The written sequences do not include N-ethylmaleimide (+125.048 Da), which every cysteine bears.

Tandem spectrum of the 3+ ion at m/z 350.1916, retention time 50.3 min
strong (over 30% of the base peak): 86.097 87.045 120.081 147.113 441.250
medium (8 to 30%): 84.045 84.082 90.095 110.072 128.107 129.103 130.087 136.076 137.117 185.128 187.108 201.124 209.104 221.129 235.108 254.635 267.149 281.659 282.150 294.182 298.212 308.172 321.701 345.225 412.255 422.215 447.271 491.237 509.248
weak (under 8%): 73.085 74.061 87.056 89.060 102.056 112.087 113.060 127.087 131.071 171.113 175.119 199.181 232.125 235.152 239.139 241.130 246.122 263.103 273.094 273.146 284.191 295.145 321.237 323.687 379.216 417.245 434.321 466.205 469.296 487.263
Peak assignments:
147.113,y1
74.061,y1 2+
294.182,y2
441.250,y3
221.129,y3 2+
209.104,b2
308.172,b3
422.215,b4
509.248,b5
129.103,y1-H2O
130.087,y1-NH3
491.237,b5-H2O
246.122,b5-H2O 2+
84.082,K-NH3 immonium
87.056,N immonium
110.072,H immonium
120.081,F immonium
Top hit: AHVNSVFFK
Chance of being right: 99%
Close rivals: nothing close
Mods: none | Molecular formula: C50H73N13O12 | Precursor mass error: +2.7 ppm | Cleavages seen: 7 of 8 | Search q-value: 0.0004 | Source protein: ATP-binding cassette sub-family D member 3 (Abcd3, Q9VWC8) | Precursor neutral mass: 1047.553 Da

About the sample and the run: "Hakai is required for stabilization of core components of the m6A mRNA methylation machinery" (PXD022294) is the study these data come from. Sample origin: Drosophila melanogaster. The sample: strain: S2R+; material: cells; silac mix: Hakai knockdown (heavy) vs lacZ control knockdown (light), forward. Protein cleavage by trypsin. Fragment spectra were generated by HCD and measured on Q Exactive Plus.